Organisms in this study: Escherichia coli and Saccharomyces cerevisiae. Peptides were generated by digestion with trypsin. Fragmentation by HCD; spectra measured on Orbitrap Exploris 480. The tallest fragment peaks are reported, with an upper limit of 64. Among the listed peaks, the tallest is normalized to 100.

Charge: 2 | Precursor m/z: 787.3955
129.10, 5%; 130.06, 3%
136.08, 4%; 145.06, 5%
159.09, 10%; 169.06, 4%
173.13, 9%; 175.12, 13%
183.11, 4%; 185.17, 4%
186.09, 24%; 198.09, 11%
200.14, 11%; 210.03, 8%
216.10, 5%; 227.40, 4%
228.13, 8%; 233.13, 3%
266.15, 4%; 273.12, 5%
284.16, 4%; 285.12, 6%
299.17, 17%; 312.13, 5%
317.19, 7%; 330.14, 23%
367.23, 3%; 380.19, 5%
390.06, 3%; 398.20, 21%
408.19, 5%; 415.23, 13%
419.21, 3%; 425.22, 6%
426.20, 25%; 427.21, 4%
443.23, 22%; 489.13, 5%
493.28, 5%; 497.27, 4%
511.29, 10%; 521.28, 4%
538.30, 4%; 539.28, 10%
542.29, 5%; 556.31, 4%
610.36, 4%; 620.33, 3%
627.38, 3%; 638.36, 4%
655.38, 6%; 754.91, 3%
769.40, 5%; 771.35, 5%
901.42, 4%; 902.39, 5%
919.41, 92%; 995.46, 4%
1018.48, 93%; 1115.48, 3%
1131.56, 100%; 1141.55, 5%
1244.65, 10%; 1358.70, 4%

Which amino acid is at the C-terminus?
R (arginine).

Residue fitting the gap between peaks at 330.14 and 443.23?
Observed difference: 113.09. Matching residue: leucine or isoleucine (L/I). Residue mass: 113.08.

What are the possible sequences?
GSANILVMPNMEAAR (confidence 0.99)

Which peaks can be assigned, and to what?
1131.56 y10
1018.48 y9
919.41 y8
426.20 b5-NH3
186.09 internal-AN
330.14 b4
443.23 b5
299.17 internal-ANI
175.12 y1
415.23 a5
198.09 b3-H2O
200.14 internal-NI-CO
1244.65 y11
539.28 b6-NH3
228.13 internal-NI
317.19 y3
655.38 b7
425.22 b5-H2O
216.10 b3
771.35 y7-NH3
769.40 b8-NH3
145.06 b2
273.12 internal-SAN
312.13 b4-H2O
902.39 y8-NH3
1358.70 y12
556.31 b6
538.30 b6-H2O
627.38 a7

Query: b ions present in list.
b2, b3, b4, b5, b6 and b7.